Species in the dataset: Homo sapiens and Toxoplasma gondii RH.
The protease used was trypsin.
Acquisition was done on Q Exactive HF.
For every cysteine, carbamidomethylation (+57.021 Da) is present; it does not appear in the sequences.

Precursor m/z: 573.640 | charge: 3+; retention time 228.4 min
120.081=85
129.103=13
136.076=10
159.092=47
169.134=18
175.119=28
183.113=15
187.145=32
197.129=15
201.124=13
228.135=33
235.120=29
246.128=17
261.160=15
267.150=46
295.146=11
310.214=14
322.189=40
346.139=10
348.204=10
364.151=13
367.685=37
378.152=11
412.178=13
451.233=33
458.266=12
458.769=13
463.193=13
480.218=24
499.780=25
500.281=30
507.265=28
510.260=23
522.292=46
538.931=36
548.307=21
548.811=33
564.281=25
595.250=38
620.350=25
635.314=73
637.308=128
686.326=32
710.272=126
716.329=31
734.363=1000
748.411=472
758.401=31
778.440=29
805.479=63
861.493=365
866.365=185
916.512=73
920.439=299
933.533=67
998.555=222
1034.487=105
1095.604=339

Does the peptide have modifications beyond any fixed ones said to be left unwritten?
Nope.

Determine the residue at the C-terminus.
Arginine, written R.

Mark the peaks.
748.41 y7+
861.49 y8+
1095.60 y10+
998.56 y9+
120.08 imm F
267.15 a2+
500.28 y9++ isotope
175.12 y1+
507.27 y4+
499.78 y9++
620.35 y5+
548.31 y10++
364.15 internal FTD
295.15 b2+
346.14 internal FTD-H2O
348.20 internal LPH

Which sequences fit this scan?
FFTDLPHIGALGFQR
Confidence: 0.99
Likely interfering peptide: LNWPWEFR [z=2] - b2+ 228.14, y2+ 322.19, y3+ 451.23, y4+ 637.31, y5+ 734.36, y6+ 920.44, y7+ 1034.49